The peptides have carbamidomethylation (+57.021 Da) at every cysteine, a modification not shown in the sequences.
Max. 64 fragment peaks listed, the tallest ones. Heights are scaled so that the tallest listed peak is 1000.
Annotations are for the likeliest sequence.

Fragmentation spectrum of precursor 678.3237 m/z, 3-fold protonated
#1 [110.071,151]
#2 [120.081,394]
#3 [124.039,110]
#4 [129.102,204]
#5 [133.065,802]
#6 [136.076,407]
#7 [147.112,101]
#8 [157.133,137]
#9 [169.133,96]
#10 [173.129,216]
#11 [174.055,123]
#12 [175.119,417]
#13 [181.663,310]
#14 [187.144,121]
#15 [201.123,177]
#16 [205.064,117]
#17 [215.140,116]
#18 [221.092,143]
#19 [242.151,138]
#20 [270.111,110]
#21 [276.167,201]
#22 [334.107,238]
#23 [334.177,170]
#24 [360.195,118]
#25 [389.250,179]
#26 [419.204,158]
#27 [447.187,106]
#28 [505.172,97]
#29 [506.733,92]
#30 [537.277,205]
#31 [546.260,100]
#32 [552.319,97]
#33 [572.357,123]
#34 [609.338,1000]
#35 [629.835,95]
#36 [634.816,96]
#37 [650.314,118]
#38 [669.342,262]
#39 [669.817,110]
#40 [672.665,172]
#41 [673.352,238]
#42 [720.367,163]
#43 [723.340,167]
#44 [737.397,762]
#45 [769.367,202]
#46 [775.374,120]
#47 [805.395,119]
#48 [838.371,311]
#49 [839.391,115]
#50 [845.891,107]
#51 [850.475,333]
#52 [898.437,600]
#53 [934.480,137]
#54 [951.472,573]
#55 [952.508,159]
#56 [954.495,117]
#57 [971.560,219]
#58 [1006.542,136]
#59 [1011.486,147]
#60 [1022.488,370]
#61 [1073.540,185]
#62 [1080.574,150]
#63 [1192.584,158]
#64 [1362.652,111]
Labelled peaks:
609.338	y5
737.397	y6
175.119	y1
136.076	imm. Y
850.475	y7
334.107	b3
276.167	y2
389.250	y3
334.177	internal GYI
720.367	y6-NH3
1192.584	y10-NH3
1080.574	y9
360.195	y6-H2O²⁺
205.064	b2
270.111	b3-CH4SO
447.187	b4
546.260	b5
552.319	y4
Putative peptide: GM[+15.9949]EIVYDEETLQGYITR
Confidence: 99%
Formula: C88H137N21O32S; Calculated mass: 2031.9459 Da; Share of listed intensity explained: 35%; Backbone bonds with an ion: 12 of 16; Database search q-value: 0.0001; Source protein: Carbamoyl phosphate synthase large chain (carB, P9WPK3); Location: 738-754; Protein's organism: Mycobacterium tuberculosis; Neutral mass: 2031.949 Da; Order not fixed by the main ion series: G1-M2, Y6-E8, E9-T10

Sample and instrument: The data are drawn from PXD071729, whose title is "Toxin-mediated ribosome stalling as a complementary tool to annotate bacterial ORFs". The sample comes from Mycobacterium tuberculosis H37Rv. Enzyme used for proteolysis: trypsin. Instrument of acquisition: Orbitrap Eclipse.